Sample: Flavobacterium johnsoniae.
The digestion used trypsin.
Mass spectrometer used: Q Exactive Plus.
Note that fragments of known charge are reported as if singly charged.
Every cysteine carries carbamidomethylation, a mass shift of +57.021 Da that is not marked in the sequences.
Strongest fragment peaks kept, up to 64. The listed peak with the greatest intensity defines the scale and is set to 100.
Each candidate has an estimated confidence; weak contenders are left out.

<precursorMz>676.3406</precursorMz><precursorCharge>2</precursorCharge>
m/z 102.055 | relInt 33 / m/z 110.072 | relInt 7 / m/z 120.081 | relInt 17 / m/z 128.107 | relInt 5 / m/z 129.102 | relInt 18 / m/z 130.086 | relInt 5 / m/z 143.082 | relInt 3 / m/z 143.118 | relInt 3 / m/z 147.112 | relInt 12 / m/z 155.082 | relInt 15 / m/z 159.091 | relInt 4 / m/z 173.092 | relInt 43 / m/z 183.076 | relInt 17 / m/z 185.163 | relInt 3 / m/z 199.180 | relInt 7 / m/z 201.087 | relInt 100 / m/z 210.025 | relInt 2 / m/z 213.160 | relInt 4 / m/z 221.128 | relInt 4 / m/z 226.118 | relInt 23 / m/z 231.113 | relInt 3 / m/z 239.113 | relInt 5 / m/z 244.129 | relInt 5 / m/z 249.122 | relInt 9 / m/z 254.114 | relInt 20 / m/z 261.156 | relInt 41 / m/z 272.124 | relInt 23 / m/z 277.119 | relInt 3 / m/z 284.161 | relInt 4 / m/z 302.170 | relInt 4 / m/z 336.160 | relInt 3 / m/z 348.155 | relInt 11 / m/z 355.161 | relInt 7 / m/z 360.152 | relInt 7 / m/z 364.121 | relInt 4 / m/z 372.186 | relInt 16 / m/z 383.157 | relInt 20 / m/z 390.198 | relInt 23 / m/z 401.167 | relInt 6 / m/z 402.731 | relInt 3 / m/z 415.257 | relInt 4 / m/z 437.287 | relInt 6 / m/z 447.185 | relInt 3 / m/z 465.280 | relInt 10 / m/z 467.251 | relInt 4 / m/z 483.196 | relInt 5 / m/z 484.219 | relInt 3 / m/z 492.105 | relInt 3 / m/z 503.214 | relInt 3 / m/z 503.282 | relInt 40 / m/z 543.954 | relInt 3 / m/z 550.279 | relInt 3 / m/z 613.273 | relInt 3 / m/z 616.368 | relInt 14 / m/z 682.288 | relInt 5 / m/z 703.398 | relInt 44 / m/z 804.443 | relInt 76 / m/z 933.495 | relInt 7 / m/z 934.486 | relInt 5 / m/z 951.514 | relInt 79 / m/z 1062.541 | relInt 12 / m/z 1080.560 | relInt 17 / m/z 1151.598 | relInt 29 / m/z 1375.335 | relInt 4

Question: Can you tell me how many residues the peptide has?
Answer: 12 residues long.

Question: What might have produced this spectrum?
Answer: EAAEFTSLLENK [99%]

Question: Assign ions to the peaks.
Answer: y1+ (147.112) | y2+ (261.156) | y3+ (390.198) | y4+ (503.282) | y5+ (616.368) | y6+ (703.398) | y7+ (804.443) | y7++ (402.731) | y8+ (951.514) | y9+ (1080.560) | y10+ (1151.598) | b2+ (201.087) | b3+ (272.124) | b4+ (401.167) | y1-H2O+ (129.102) | y1-NH3+ (130.086) | y3-H2O+ (372.186) | y8-H2O+ (933.495) | y8-NH3+ (934.486) | y8-H2O++ (467.251) | y9-H2O+ (1062.541) | b2-H2O+ (183.076) | b3-H2O+ (254.114) | b4-H2O+ (383.157) | a1+ (102.055) | a2+ (173.092) | a3+ (244.129) | internal AA (143.082) | internal FT-CO (221.128) | internal FT-H2O (231.113) | internal FT (249.122) | internal EF (277.119) | internal TSL-H2O (284.161) | internal TSL (302.170) | internal AEF (348.155) | internal TSLL (415.257) | imm. F (120.081)

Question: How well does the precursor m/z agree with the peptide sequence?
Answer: The expected m/z is 676.3406, making the error 0.0 ppm.

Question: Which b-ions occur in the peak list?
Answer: b2, b3 and b4.